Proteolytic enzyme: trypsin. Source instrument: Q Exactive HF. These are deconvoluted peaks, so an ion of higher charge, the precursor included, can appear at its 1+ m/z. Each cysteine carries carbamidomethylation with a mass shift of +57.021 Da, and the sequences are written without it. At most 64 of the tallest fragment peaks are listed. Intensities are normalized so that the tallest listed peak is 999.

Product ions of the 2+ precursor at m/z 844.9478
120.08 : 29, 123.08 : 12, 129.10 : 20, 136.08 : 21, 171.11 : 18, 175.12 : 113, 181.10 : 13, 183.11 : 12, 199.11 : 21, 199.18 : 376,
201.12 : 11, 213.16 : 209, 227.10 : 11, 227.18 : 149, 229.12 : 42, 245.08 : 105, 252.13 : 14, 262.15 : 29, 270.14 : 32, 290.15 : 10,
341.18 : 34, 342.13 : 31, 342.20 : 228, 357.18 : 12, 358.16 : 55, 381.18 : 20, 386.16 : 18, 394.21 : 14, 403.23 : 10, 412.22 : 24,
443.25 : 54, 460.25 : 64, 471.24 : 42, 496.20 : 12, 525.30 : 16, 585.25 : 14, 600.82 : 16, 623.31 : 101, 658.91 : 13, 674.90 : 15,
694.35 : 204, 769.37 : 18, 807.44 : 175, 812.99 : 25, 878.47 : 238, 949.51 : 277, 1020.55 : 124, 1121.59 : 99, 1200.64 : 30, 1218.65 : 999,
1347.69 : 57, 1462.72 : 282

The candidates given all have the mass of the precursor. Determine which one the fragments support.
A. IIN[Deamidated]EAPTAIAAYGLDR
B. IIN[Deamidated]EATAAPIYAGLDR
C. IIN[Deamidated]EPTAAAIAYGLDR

C
Count of matched b and y ions: 14 for A, 12 for B and 17 for C.

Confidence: near certain, 99%
Assignments:
136.08: imm. Y
171.11: internal GL
175.12: y(1)
181.10: internal PT-H2O
199.11: internal PT
199.18: a(2)
201.12: internal IN[Deamidated]-CO
227.10: internal EP
227.18: b(2)
229.12: internal IN[Deamidated]
245.08: internal N[Deamidated]E
252.13: internal PTA-H2O
270.14: internal PTA
290.15: y(2)
341.18: internal PTAA
342.13: internal N[Deamidated]EP
342.20: b(3)
358.16: internal IN[Deamidated]E
403.23: y(3)
412.22: internal PTAAA
443.25: a(4)
460.25: y(4)
471.24: b(4)
525.30: internal PTAAAI
600.82: y(12)-H2O++
623.31: y(5)
694.35: y(6)
807.44: y(7)
878.47: y(8)
949.51: y(9)
1020.55: y(10)
1121.59: y(11)
1200.64: y(12)-H2O
1218.65: y(12)
1347.69: y(13)
1462.72: y(14)